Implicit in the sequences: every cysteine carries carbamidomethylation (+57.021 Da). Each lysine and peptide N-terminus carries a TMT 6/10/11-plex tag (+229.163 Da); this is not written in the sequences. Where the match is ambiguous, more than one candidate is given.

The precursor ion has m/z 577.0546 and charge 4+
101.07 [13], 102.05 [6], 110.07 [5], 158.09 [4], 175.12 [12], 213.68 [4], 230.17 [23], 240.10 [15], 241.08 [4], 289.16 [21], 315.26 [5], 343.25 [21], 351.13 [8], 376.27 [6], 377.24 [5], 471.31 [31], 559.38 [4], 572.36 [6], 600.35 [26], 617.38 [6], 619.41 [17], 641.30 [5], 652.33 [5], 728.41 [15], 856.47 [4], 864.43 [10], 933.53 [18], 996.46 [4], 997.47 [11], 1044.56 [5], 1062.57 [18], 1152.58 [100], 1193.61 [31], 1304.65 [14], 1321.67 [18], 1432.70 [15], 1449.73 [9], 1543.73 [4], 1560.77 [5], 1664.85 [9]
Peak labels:
- y1, 175.12
- y3, 619.41
- y6, 933.53
- y7, 1062.57
- y8, 1193.61
- y9, 1321.67
- y10, 1449.73
- b1, 343.25
- b2, 471.31
- b3, 600.35
- b4, 728.41
- b5, 856.47
- y1-NH3, 158.09
- y7-H2O, 1044.56
- y9-NH3, 1304.65
- y9-H2O(2+), 652.33
- y10-NH3, 1432.70
- y11-NH3, 1560.77
- a1, 315.26
- a3, 572.36
- immonium Q, 101.07
- immonium E, 102.05
- tag ion, 230.17
Putative IDs:
1) LQEQQQQMEAQDKSR 99%
Formula: C89[13C]8H163N27[15N]2O33S
Calculated monoisotopic mass: 2304.1898 Da
Mass error: -0.2 ppm
Share of listed intensity explained: 59%
Bonds covered: 11 of 14
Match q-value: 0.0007
Protein: Guanylate-binding protein 6 (GBP6, Q6ZN66)
Position in protein: 509-523
Neutral mass: 2304.189 Da

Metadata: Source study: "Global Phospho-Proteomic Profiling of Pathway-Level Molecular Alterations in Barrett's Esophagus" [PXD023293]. The sample was prepared from Homo sapiens. Biopsies lysed in 8 M urea, homogenized, reduced/alkylated, trypsin digested, TMT-11plex labelled and pooled; offline reverse-phase fractionation (discovery cohort); TiO2 phosphopeptide enrichment; Easy nLC 1200 nanoflow LC on Q Exactive HF-X, HCD; MaxQuant search. Recorded for this sample: material: esophageal biopsy; multiplexed: Barrett's esophagus, paired adjacent normal and non-Barrett's control biopsies. The proteins underwent trypsin digestion. Acquisition instrument: Q Exactive HF-X. Where isotope peaks gave a fragment's charge, it was converted to its singly charged m/z.